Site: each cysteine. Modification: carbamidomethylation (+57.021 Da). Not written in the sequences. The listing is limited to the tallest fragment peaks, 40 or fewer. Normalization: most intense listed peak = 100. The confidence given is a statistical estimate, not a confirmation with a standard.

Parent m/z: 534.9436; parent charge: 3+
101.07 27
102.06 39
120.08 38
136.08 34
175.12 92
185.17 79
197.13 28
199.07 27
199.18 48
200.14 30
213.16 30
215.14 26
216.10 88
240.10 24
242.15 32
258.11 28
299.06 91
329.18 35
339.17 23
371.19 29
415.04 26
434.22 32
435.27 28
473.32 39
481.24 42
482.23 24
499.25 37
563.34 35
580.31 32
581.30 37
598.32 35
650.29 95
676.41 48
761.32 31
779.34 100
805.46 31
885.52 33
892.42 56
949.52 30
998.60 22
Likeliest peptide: QIEQVLIESEQMR [very strong, 99%]
Molecular formula: C67H115N19O24S; Monoisotopic mass: 1601.8083 Da; Protein match: Dynein axonemal heavy chain 8 (DNAH8, Q96JB1); Residues: 152-164; Order taken from the database: Q1-I2, S9-E10, Q11-M12
Fragment annotation:
a1	101.07
immonium E	102.06
y1	175.12
int(VL-CO)	185.17
int(VL)	213.16
int(EQ-H2O)	240.10
b2	242.15
int(EQ)	258.11
b3	371.19
y3	434.22
b4-H2O	481.24
b4-NH3	482.23
b4	499.25
b5-H2O	580.31
b5-NH3	581.30
b5	598.32
y5	650.29
y6-H2O	761.32
y6	779.34
y7	892.42

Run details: This sample is of Homo sapiens origin. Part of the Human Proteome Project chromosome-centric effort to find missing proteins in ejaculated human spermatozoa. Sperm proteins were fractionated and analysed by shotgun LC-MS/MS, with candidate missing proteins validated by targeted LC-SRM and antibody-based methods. Digestion of the proteins employed trypsin. Frag. method: HCD.